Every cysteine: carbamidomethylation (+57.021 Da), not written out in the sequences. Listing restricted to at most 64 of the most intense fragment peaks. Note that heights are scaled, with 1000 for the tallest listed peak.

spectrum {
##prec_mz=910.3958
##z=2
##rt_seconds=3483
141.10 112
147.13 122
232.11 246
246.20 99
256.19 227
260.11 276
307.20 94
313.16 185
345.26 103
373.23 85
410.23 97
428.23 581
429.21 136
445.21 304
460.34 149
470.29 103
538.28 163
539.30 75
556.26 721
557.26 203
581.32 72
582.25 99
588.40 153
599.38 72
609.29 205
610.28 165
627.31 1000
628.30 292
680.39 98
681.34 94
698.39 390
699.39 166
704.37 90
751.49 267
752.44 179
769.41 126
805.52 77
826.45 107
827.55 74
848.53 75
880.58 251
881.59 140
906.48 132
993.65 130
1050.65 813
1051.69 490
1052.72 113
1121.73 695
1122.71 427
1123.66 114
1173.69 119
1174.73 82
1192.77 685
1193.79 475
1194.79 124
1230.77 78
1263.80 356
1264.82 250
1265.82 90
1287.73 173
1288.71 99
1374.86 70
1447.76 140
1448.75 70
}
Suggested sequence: CVICGGPGISDAYYCK 90%
PTMs: only the fixed ones; Monoisotopic mass: 1818.7739 Da; Mass error: +1.7 ppm; Matched intensity: 14%; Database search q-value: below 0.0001; From protein: Translation initiation factor IF-2, putative (TGME49_248250, A0A125YKX5); Protein positions: 59-74; Order not shown by the fragments: C1-V2, P7-I9, S10-D11, A12-Y13
Peak identities:
147.13,y1
232.11,a2
260.11,b2
307.20,y2
345.26,a3
373.23,b3
470.29,y3
704.37,y5
906.48,y7
1173.69,y10
1174.73,y10 M+1
1230.77,y11
1287.73,y12
1288.71,y12 M+1
1447.76,y13
1448.75,y13 M+1

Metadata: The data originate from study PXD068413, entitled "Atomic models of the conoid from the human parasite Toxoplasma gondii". The sample was prepared from Toxoplasma gondii. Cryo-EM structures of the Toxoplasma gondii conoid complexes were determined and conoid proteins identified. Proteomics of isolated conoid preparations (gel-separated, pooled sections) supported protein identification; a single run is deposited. The digesting enzyme was trypsin. Instrument of acquisition: Orbitrap Eclipse. MS2 resolution: low (0.5 m/z tolerance).